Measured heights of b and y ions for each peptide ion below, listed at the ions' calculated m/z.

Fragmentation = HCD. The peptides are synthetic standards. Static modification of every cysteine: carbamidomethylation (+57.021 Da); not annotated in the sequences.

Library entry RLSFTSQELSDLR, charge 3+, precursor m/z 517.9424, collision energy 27
175.1190 (6) [y1+]; 245.6346 (1) [y4++]; 270.1924 (5) [b2+]; 288.2030 (78) [y2+]; 302.1767 (11) [y5++]; 303.1739 (8) [b5++]; 346.6899 (2) [b6++]; 357.2245 (9) [b3+]; 403.2299 (16) [y3+]; 410.7192 (2) [b7++];
474.2433 (2) [y8++]; 475.2405 (15) [b8++]; 490.2620 (100) [y4+]; 504.2929 (41) [b4+]; 531.7825 (2) [b9++]; 603.3461 (95) [y5+]; 605.3406 (63) [b5+]; 692.3726 (40) [b6+]; 732.3887 (74) [y6+]; 820.4312 (38) [b7+];
860.4472 (18) [y7+]; 947.4792 (5) [y8+]; 949.4738 (47) [b8+]

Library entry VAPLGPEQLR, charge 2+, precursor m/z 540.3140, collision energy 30
171.1128 (6) [b2+]; 175.1190 (2) [y1+]; 268.1656 (9) [b3+]; 321.6821 (2) [y5++]; 350.1928 (2) [y6++]; 406.7349 (4) [y7++]; 416.2616 (2) [y3+]; 438.2711 (2) [b5+]; 455.2613 (100) [y8++]; 490.7798 (7) [y9++];
642.3569 (17) [y5+]; 699.3784 (65) [y6+]; 812.4625 (18) [y7+]; 909.5153 (18) [y8+]

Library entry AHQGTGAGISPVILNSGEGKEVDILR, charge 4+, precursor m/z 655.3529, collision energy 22
209.1033 (2) [b2+]; 340.6592 (4) [b8++]; 397.2012 (14) [b9++]; 401.2871 (2) [y3+]; 440.7172 (31) [b10++]; 489.2436 (3) [b11++]; 495.2310 (1) [b5+]; 514.9544 (1) [y14+++]; 538.7778 (4) [b12++]; 558.3064 (1) [y10++];
580.3281 (66) [y16+++]; 595.3198 (4) [b13++]; 601.8224 (2) [y11++]; 609.3388 (51) [y17+++]; 623.2896 (6) [b7+]; 651.8619 (3) [b14++]; 658.8439 (11) [y12++]; 680.3110 (22) [b8+]; 715.3859 (16) [y13++]; 771.9279 (20) [y14++];
780.9101 (1) [b17++]; 793.3951 (26) [b9+]; 804.1027 (1) [y24+++]; 821.4622 (9) [y15++]; 845.4314 (2) [b18++]; 869.9885 (100) [y16++]; 880.4272 (22) [b10+]; 913.5045 (40) [y17++]; 970.0466 (1) [y18++]; 1076.5483 (1) [b12+]